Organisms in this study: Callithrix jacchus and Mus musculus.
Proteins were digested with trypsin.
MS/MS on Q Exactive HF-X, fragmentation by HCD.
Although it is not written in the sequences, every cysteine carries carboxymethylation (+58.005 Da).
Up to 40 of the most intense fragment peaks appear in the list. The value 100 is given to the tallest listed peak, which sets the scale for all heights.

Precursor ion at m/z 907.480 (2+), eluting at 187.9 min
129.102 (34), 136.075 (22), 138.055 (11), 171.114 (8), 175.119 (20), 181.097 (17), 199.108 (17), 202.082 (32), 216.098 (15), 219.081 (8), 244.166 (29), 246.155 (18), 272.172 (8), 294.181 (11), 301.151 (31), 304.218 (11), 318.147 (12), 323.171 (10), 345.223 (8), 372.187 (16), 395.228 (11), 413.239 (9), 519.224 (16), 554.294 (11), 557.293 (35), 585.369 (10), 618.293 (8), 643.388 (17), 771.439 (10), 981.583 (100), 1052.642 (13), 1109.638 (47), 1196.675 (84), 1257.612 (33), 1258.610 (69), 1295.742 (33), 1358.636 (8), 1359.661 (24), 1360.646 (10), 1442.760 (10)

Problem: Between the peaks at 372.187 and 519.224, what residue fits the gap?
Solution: For a gap of 147.037, the match is methionine (M) with oxidation, with residue mass 147.035.

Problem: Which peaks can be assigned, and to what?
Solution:
| m/z | ion |
|---|---|
| 175.119 | y1 |
| 246.155 | y2 |
| 345.223 | y3 |
| 643.388 | y6 |
| 771.439 | y7 |
| 981.583 | y9 |
| 1109.638 | y11 |
| 1196.675 | y12 |
| 1295.742 | y13 |
| 1442.760 | y14 |
| 202.082 | b2 |
| 301.151 | b3 |
| 372.187 | b4 |
| 519.224 | b5 |
| 618.293 | b6 |
| 554.294 | b6-CH4SO |
| 171.114 | VA internal |
| 216.098 | SGA internal |
| 219.081 | AM[+15.9949] internal |
| 318.147 | VAM[+15.9949] internal |

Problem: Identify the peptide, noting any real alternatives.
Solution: SNVAM[+15.9949]VSGAPIQGQLVAR
Assignment confidence: 99%

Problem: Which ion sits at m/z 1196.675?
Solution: Ion y12 is the peak at m/z 1196.675: the last 12 residues (SGAPIQGQLVAR), charge 1+.

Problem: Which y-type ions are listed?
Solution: y1, y2, y3, y6, y7, y9, y11, y12, y13 and y14.

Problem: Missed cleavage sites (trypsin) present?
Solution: There are none.

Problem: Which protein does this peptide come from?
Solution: Syndecan binding protein (SDCBP, U3EWW9, Callithrix jacchus), residues 68 to 85.